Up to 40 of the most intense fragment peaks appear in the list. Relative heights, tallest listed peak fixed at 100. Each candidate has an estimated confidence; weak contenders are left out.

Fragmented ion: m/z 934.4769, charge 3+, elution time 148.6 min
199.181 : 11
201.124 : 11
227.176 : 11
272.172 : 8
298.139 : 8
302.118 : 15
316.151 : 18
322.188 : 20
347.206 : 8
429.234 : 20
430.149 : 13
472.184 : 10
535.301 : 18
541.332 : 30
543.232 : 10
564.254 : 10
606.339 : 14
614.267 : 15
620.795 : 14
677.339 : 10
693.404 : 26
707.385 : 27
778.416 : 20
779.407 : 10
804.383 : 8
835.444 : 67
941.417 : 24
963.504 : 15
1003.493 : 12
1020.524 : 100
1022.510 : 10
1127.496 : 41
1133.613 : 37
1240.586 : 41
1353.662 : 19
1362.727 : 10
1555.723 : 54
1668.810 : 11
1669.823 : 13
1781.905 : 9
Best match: (ac)-MQSTSNHLWLLSDILGQGATANVFR
Reliability: 99%
PTMs: acetylation on the N-terminus | Precursor error: +4.4 ppm | Bond coverage: 15 of 24 | Measured neutral mass: 2800.409 Da | Order not shown by the fragments: M1-Q2, S3-L8, S12-D13, N22-V23, F24-R25
Fragment annotation: 199.181 = int LL-CO, 201.124 = int LS, 227.176 = int LL, 298.139 = int LSD-H2O, 302.118 = b2, 316.151 = int LSD, 322.188 = y2, 429.234 = int LLSD, 472.184 = b4-H2O, 535.301 = y4, 564.254 = b9 2+, 606.339 = y5, 620.795 = b10 2+, 677.339 = b11 2+, 707.385 = y6, 778.416 = y7, 835.444 = y8, 941.417 = b8, 963.504 = y9, 1003.493 = y10-NH3, 1020.524 = y10, 1127.496 = b9, 1133.613 = y11, 1240.586 = b10, 1353.662 = b11, 1555.723 = b13, 1668.810 = b14, 1669.823 = b14 isotope, 1781.905 = b15

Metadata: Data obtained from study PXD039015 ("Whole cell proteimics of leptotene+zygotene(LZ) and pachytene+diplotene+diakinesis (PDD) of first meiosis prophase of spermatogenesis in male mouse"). Source organism: Mus musculus. Proteolytic enzyme: trypsin. Instrument: Q Exactive Plus, HCD.